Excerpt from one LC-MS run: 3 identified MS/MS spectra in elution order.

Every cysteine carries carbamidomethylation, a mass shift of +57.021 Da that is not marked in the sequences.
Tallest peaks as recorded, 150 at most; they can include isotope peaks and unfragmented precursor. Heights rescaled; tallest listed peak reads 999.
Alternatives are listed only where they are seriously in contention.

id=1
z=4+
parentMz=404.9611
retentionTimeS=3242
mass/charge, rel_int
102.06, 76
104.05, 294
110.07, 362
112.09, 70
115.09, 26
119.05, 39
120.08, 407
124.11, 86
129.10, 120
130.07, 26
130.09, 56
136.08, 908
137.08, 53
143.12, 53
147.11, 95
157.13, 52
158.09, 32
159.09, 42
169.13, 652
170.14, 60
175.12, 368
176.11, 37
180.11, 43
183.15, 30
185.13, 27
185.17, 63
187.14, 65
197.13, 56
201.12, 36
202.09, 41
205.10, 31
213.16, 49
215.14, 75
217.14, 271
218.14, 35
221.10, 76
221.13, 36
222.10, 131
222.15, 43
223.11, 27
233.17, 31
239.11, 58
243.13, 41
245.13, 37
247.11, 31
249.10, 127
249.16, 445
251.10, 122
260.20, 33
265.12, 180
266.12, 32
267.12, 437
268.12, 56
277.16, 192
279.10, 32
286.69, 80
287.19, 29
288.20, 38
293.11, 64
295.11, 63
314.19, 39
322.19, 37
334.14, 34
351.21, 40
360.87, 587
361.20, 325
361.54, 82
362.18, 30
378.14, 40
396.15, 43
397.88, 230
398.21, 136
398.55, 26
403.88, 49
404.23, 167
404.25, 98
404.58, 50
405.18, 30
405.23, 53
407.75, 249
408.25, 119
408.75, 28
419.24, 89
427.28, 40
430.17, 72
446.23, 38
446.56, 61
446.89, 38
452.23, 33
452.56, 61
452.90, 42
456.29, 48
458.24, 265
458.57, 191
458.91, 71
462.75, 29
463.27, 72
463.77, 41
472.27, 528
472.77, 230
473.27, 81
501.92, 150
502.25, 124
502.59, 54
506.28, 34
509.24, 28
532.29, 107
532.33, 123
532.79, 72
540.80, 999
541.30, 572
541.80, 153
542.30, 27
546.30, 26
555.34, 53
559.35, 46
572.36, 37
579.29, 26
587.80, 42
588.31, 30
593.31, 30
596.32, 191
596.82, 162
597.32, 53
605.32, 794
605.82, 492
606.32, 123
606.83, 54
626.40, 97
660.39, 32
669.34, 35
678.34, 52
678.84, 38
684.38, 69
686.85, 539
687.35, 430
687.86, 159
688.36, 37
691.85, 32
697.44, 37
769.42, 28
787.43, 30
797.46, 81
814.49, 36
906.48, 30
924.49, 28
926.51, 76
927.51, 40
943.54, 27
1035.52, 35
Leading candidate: LMYEHELEQLRR 0.99
Elemental formula: C70H113N21O21S | Protein match: Kinesin-like protein KIF13B (KIF13B, Q9NQT8) | Organism: Homo sapiens | Residues the ladder does not order: Q9-R11
Marked peaks: 102.06 [E immonium]; 104.05 [M immonium]; 110.07 [H immonium]; 112.09 [R-NH3 immonium]; 136.08 [Y immonium]; 137.08 [Y immonium M+1]; 158.09 [y1-NH3]; 175.12 [y1]; 215.14 [internal-EL-CO]; 217.14 [a2]; 218.14 [a2 M+1]; 243.13 [internal-EL]; 245.13 [b2]; 265.12 [internal-YE-CO]; 266.12 [internal-YE-CO M+1]; 267.12 [internal-MY-CO]; 268.12 [internal-MY-CO M+1]; 286.69 [y4++]; 287.19 [y4++ M+1]; 293.11 [internal-YE]; 295.11 [internal-MY]; 314.19 [y2-NH3]; 351.21 [y5++]; 360.87 [y8+++]; 361.20 [y8+++ M+1]; 361.54 [y8+++ M+2]; 378.14 [internal-EHE-H2O]; 396.15 [internal-EHE]; 407.75 [y6++]; 408.25 [y6++ M+1]; 408.75 [y6++ M+2]; 427.28 [y3-NH3]; 430.17 [internal-YEH]; 458.24 [y10+++]; 458.57 [y10+++ M+1]; 458.91 [y10+++ M+2]; 463.27 [y7-H2O++]; 463.77 [y7-H2O++ M+1]; 472.27 [y7++]; 472.77 [y7++ M+1]; 473.27 [y7++ M+2]; 501.92 [y11+++]; 502.25 [y11+++ M+1]; 502.59 [y11+++ M+2]; 509.24 [internal-EHEL]; 532.29 [y8-NH3++]; 532.79 [y8-NH3++ M+1]; 540.80 [y8++]; 541.30 [y8++ M+1]; 541.80 [y8++ M+2]; 542.30 [y8++ M+3]; 555.34 [y4-NH3]; 572.36 [y4]; 596.32 [y9-H2O++]; 596.82 [y9-H2O++ M+1]; 597.32 [y9-H2O++ M+2]; 605.32 [y9++]; 605.82 [y9++ M+1]; 606.32 [y9++ M+2]; 606.83 [y9++ M+3]; 678.34 [y10-NH3++]; 678.84 [y10-NH3++ M+1]; 684.38 [y5-NH3]; 686.85 [y10++]; 687.35 [y10++ M+1]; 687.86 [y10++ M+2]; 688.36 [y10++ M+3]; 797.46 [y6-NH3]; 814.49 [y6]; 926.51 [y7-NH3]; 927.51 [y7-NH3 M+1]; 943.54 [y7]

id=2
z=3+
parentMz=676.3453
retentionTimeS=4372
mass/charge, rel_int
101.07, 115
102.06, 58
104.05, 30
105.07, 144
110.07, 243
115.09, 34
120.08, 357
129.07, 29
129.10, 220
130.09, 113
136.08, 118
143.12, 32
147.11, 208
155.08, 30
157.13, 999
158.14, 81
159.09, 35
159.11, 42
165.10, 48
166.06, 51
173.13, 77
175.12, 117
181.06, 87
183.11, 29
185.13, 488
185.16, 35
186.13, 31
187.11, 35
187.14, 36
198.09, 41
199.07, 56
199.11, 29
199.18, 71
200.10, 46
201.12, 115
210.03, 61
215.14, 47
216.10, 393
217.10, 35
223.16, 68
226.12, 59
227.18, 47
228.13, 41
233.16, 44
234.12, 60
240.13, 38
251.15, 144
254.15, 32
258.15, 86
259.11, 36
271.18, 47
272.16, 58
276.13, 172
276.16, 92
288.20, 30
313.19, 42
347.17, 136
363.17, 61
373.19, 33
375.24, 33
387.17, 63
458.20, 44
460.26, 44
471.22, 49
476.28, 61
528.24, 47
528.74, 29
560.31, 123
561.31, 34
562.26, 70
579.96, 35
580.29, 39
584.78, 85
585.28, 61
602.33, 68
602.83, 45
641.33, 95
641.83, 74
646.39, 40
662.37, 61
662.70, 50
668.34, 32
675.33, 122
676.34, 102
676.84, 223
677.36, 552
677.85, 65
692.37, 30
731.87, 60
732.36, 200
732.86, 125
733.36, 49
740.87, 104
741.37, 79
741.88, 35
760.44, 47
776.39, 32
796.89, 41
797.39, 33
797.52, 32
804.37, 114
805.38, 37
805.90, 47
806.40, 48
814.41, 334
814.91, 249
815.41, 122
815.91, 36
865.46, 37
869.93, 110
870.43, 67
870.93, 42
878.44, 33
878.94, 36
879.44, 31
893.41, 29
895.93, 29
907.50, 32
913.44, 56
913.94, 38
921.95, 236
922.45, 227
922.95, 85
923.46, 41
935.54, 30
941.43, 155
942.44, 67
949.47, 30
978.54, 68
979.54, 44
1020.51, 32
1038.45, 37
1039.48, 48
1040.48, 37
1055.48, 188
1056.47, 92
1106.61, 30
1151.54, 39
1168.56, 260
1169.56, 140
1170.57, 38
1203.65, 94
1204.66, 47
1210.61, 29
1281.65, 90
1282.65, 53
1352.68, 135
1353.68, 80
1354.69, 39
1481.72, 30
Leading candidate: ALSQFQAILNHEN[Deamidated]GNLEK 0.99
Elemental formula: C88H139N25O30 | Protein match: TRPM8 channel-associated factor 2 (TCAF2, A6NFQ2) | Organism: Homo sapiens | Residues the ladder does not order: A1-L2, Q6-A7, E12-N13, G14-L16
Marked peaks: 101.07 [Q immonium]; 102.06 [E immonium]; 110.07 [H immonium]; 120.08 [F immonium]; 129.10 [y1-H2O]; 130.09 [y1-NH3]; 147.11 [y1]; 157.13 [a2]; 158.14 [a2 M+1]; 173.13 [internal-LS-CO]; 183.11 [internal-LS-H2O]; 185.13 [b2]; 186.13 [b2 M+1]; 198.09 [internal-SQ-H2O]; 199.18 [internal-IL-CO]; 200.10 [internal-QA]; 201.12 [internal-LS]; 216.10 [internal-SQ]; 217.10 [internal-SQ M+1]; 227.18 [internal-IL]; 228.13 [internal-LN]; 254.15 [b3-H2O]; 258.15 [y2-H2O]; 272.16 [b3]; 276.13 [internal-QF]; 276.16 [y2]; 313.19 [internal-QAI]; 347.17 [internal-FQA]; 363.17 [internal-SQF]; 460.26 [internal-FQAI]; 471.22 [y8++]; 528.24 [y9++]; 528.74 [y9++ M+1]; 560.31 [y5]; 561.31 [y5 M+1]; 584.78 [y10++]; 585.28 [y10++ M+1]; 641.33 [y11++]; 641.83 [y11++ M+1]; 668.34 [b12-NH3++]; 731.87 [y13-H2O++]; 732.36 [y13-NH3++]; 732.86 [y13-NH3++ M+1]; 733.36 [y13-NH3++ M+2]; 740.87 [y13++]; 741.37 [y13++ M+1]; 741.88 [y13++ M+2]; 804.37 [y7]; 805.38 [y7 M+1]; 805.90 [y14-NH3++]; 806.40 [y14-NH3++ M+1]; 814.41 [y14++]; 814.91 [y14++ M+1]; 815.41 [y14++ M+2]; 815.91 [y14++ M+3]; 869.93 [y15-NH3++]; 870.43 [y15-NH3++ M+1]; 870.93 [y15-NH3++ M+2]; 878.44 [y15++]; 878.94 [y15++ M+1]; 879.44 [y15++ M+2]; 913.44 [y16-NH3++]; 913.94 [y16-NH3++ M+1]; 921.95 [y16++]; 922.45 [y16++ M+1]; 922.95 [y16++ M+2]; 923.46 [y16++ M+3]; 941.43 [y8]; 942.44 [y8 M+1]; 1038.45 [y9-NH3]; 1055.48 [y9]; 1056.47 [y9 M+1]; 1151.54 [y10-NH3]; 1168.56 [y10]; 1169.56 [y10 M+1]; 1170.57 [y10 M+2]; 1281.65 [y11]; 1282.65 [y11 M+1]

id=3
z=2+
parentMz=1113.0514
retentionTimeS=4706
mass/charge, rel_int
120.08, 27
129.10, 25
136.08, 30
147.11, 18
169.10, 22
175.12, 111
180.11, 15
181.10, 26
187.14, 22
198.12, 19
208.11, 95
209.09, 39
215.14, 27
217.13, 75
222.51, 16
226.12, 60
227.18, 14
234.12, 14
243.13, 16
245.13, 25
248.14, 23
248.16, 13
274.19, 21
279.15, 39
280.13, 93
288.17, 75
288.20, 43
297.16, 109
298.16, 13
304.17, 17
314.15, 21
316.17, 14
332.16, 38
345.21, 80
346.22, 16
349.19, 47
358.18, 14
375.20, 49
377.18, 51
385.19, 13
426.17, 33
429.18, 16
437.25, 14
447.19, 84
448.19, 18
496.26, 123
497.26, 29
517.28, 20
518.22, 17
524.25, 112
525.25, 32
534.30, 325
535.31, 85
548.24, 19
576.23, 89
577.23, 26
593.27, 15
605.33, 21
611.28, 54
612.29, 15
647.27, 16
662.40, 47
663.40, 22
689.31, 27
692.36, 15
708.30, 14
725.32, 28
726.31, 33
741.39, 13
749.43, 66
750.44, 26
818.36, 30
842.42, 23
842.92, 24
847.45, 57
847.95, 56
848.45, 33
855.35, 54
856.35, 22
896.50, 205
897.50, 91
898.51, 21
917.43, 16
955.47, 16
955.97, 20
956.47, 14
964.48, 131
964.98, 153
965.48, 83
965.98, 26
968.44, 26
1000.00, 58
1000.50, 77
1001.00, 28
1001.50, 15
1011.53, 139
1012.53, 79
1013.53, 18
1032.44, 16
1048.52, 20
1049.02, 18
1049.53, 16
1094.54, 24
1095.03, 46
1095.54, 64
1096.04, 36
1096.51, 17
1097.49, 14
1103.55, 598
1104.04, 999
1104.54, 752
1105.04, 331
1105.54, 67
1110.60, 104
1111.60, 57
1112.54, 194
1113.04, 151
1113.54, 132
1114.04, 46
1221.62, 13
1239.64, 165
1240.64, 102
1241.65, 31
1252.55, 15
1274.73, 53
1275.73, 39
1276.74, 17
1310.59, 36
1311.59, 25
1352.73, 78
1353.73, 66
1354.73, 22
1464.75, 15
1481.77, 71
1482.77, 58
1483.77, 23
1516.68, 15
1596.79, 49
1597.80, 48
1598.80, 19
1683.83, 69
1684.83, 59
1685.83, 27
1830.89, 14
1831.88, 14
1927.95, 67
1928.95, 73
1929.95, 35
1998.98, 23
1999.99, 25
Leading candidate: QPAPFSDEIEVDFSKPYVR picked at isotope +1 0.90
Elemental formula: C102H150N24O32 | Protein match: Choline-phosphate cytidylyltransferase A (PCYT1A, P49585) | Organism: Homo sapiens | Residues the ladder does not order: none
Marked peaks: 120.08 [F immonium]; 136.08 [Y immonium]; 169.10 [internal-PA]; 175.12 [y1]; 198.12 [a2]; 208.11 [b2-H2O]; 209.09 [b2-NH3]; 215.14 [internal-EI-CO]; 217.13 [internal-PF-CO]; 226.12 [b2]; 243.13 [internal-EI]; 245.13 [internal-PF]; 274.19 [y2]; 279.15 [b3-H2O]; 280.13 [b3-NH3]; 297.16 [b3]; 298.16 [b3 M+1]; 314.15 [internal-PFS-H2O]; 316.17 [internal-APF]; 332.16 [internal-PFS]; 377.18 [b4-NH3]; 437.25 [y3]; 447.19 [internal-PFSD]; 448.19 [internal-PFSD M+1]; 517.28 [y4-NH3]; 524.25 [b5-NH3]; 525.25 [b5-NH3 M+1]; 534.30 [y4]; 535.31 [y4 M+1]; 576.23 [internal-PFSDE]; 577.23 [internal-PFSDE M+1]; 611.28 [b6-NH3]; 612.29 [b6-NH3 M+1]; 662.40 [y5]; 663.40 [y5 M+1]; 689.31 [internal-PFSDEI]; 725.32 [b7-H2O]; 726.31 [b7-NH3]; 741.39 [y12++]; 749.43 [y6]; 750.44 [y6 M+1]; 842.42 [y14++]; 842.92 [y14++ M+1]; 855.35 [b8-NH3]; 856.35 [b8-NH3 M+1]; 896.50 [y7]; 897.50 [y7 M+1]; 898.51 [y7 M+2]; 955.47 [y16-H2O++]; 955.97 [y16-H2O++ M+1]; 956.47 [y16-H2O++ M+2]; 964.48 [y16++]; 964.98 [y16++ M+1]; 965.48 [y16++ M+2]; 965.98 [y16++ M+3]; 968.44 [b9-NH3]; 1000.00 [y17++]; 1000.50 [y17++ M+1]; 1001.00 [y17++ M+2]; 1001.50 [y17++ M+3]; 1011.53 [y8]; 1012.53 [y8 M+1]; 1013.53 [y8 M+2]; 1048.52 [y18++]; 1049.02 [y18++ M+1]; 1049.53 [y18++ M+2]; 1097.49 [b10-NH3]; 1103.55 [prec-H2O++]; 1104.04 [prec-NH3++]; 1104.54 [prec-NH3++ M+1]; 1105.04 [prec-NH3++ M+2]; 1105.54 [prec-NH3++ M+3]; 1110.60 [y9]; 1111.60 [y9 M+1]; 1221.62 [y10-H2O]; 1239.64 [y10]; 1240.64 [y10 M+1]; 1241.65 [y10 M+2]; 1310.59 [b12-H2O]; 1311.59 [b12-H2O M+1]; 1352.73 [y11]; 1353.73 [y11 M+1]; 1354.73 [y11 M+2]; 1464.75 [y12-NH3]; 1481.77 [y12]; 1482.77 [y12 M+1]; 1483.77 [y12 M+2]; 1596.79 [y13]; 1597.80 [y13 M+1]; 1598.80 [y13 M+2]; 1683.83 [y14]; 1684.83 [y14 M+1]; 1685.83 [y14 M+2]; 1830.89 [y15]; 1831.88 [y15 M+1]; 1927.95 [y16]; 1928.95 [y16 M+1]; 1929.95 [y16 M+2]; 1998.98 [y17]; 1999.99 [y17 M+1]

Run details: Species: Homo sapiens. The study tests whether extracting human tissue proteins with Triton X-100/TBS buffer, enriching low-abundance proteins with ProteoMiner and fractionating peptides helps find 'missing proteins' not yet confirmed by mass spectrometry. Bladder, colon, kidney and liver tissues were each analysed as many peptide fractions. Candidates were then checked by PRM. Proteolytic enzyme: trypsin. Dissociation method: HCD.